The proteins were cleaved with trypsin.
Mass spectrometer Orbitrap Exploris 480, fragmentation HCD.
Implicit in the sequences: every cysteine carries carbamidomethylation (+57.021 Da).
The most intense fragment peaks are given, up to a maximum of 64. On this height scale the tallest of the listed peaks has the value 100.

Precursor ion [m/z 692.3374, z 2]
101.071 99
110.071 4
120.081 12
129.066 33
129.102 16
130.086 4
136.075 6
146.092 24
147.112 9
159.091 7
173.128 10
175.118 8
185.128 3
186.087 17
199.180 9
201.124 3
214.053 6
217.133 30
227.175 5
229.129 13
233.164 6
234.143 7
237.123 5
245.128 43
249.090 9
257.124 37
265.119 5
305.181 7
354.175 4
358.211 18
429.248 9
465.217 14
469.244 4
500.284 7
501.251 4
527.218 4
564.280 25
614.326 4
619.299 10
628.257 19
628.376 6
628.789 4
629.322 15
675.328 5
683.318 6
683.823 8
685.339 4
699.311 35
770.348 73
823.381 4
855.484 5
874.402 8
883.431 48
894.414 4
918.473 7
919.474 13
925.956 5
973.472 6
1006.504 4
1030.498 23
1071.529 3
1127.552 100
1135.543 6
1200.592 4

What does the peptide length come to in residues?
It contains 13 residues.

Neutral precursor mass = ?
1382.660 Da. Working: subtract the proton mass 1.00728 from the m/z, then multiply by 2.

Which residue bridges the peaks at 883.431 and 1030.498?
Measured gap 147.067 versus residue mass 147.068: a match to phenylalanine (F).

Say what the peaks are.
147.112 -> y1 +K; 234.143 -> y2 +S; 305.181 -> y3 +A; 699.311 -> y6 +AYC; 770.348 -> y7 +A; 883.431 -> y8 +I; 1030.498 -> y9 +F; 1127.552 -> y10 +P; 564.280 -> y10^2; 129.066 -> b2 +AG; 257.124 -> b3 +Q; 354.175 -> b4 +P; 614.326 -> b6 +FI; 129.102 -> y1-18; 130.086 -> y1-17; 619.299 -> y11-18^2; 101.071 -> a2; 229.129 -> a3; 683.823 -> precursor-17^2; 185.128 -> int IA; 186.087 -> int GQ; 217.133 -> int PF-28; 245.128 -> int PF; 358.211 -> int PFI; 429.248 -> int PFIA; 500.284 -> int PFIAA; 120.081 -> F immonium; 136.075 -> Y immonium

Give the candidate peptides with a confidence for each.
AGQPFIAAYCASK - 99%

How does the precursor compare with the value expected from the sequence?
A theoretical m/z of 692.3399 puts the error at -3.6 ppm.

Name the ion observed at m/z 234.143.
The peak at m/z 234.143 comes from y2, that is, the last 2 residues (SK), charge 1+.

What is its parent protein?
Short-chain dehydrogenase/reductase (RL4239, Q1MBF5, Rhizobium johnstonii), residues 154 to 166; the same sequence is also encoded elsewhere (other genes: 16).